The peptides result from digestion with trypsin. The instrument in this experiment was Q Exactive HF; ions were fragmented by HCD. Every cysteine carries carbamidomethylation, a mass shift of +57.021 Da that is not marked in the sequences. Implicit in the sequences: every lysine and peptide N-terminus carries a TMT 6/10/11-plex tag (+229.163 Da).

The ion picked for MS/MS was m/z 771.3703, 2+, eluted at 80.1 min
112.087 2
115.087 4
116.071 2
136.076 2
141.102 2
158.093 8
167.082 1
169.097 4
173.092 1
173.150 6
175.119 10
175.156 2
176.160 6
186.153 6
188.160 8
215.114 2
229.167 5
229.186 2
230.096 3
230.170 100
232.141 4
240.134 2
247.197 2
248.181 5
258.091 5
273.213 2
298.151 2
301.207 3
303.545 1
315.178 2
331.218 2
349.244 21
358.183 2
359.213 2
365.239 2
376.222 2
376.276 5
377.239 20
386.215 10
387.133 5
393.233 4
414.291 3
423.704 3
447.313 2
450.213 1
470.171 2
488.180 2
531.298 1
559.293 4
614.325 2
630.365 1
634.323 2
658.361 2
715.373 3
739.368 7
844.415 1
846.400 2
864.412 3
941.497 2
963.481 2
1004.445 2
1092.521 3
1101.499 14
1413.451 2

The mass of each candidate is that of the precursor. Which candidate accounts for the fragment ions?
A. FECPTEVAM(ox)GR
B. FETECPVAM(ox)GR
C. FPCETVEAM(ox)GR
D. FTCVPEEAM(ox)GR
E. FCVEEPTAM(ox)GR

Candidate C.

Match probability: 99%
Assignments:
y1	175.12
y2	232.14
y4	450.21
b1	377.24
b3	634.32
b5	864.41
b6	963.48
b7	1092.52
y1-NH3	158.09
y2-NH3	215.11
y3-CH4SO	315.18
y4-CH4SO	386.22
y6-CH4SO	614.33
y7-CH4SO	715.37
y8-CH4SO	844.42
y9-CH4SO	1004.45
y10-CH4SO	1101.50
b5-H2O	846.40
a1	349.24
precursor-CH4SO 2+	739.37
internal PCE	387.13
internal PCET	488.18
imm. R-NH3	112.09
whole tag	230.17